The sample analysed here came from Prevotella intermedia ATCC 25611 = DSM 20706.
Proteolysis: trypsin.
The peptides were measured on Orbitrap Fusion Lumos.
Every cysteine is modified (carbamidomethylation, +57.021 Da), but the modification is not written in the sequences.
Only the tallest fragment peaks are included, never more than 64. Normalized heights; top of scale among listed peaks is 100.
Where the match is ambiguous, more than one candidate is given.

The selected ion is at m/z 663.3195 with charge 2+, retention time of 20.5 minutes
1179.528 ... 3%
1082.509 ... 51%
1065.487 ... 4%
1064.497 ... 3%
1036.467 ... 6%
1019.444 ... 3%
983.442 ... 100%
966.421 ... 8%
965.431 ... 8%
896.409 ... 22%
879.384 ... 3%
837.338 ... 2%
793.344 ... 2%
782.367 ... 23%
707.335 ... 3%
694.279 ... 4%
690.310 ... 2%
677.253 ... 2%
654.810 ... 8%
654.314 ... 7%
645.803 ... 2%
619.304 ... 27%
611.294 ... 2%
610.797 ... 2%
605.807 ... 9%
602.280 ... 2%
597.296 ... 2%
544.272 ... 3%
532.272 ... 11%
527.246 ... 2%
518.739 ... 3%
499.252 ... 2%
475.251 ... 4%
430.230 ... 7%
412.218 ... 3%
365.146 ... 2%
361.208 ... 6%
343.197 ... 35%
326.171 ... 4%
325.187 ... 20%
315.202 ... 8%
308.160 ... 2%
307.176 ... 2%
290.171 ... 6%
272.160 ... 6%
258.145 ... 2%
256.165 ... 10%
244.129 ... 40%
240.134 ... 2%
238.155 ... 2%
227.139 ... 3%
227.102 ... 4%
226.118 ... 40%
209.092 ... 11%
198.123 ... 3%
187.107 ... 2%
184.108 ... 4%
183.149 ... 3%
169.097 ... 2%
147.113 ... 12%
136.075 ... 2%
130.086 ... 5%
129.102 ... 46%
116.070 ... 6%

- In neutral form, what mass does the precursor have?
  Evaluating 2 × (m/z − 1.00728) gives 1324.624 Da.

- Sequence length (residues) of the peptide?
  A total of 12 residues.

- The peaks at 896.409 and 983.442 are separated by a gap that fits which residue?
  It works out to 87.033, which fits serine (S) (residue mass 87.032).

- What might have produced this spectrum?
  DKVSNYSGNAE[Methyl]K
Estimated confidence: strong

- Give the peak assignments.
  129.102 (y1-H2O), 130.086 (y1-NH3), 136.075 (immonium Y), 147.113 (y1), 169.097 (internal VS-H2O), 187.107 (internal VS), 226.118 (b2-H2O), 227.102 (b2-NH3), 244.129 (b2), 272.160 (y2-H2O), 290.171 (y2), 315.202 (a3), 325.187 (b3-H2O), 326.171 (b3-NH3), 343.197 (b3), 361.208 (y3), 365.146 (internal SNY), 412.218 (b4-H2O), 430.230 (b4), 475.251 (y4), 518.739 (b10 2+), 527.246 (b5-NH3), 532.272 (y5), 544.272 (b5), 597.296 (y11-NH3 2+), 602.280 (y6-NH3), 605.807 (y11 2+), 619.304 (y6), 654.314 (prec-H2O 2+), 654.810 (prec-NH3 2+), 690.310 (b6-NH3), 707.335 (b6), 782.367 (y7), 879.384 (y8-NH3), 896.409 (y8), 965.431 (b9), 966.421 (y9-NH3), 983.442 (y9), 1019.444 (b10-NH3), 1036.467 (b10), 1064.497 (y10-H2O), 1065.487 (y10-NH3), 1082.509 (y10), 1179.528 (b11)

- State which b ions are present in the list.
  b2, b3, b4, b5, b6, b9, b10 and b11.

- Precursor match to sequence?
  A theoretical m/z of 663.3202 puts the error at -1.1 ppm.

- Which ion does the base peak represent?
  What appears at m/z 983.442 is y9, namely the last 9 residues (SNYSGNAEK), charge 1+.

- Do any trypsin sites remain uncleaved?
  1, on the C-terminal side of K2.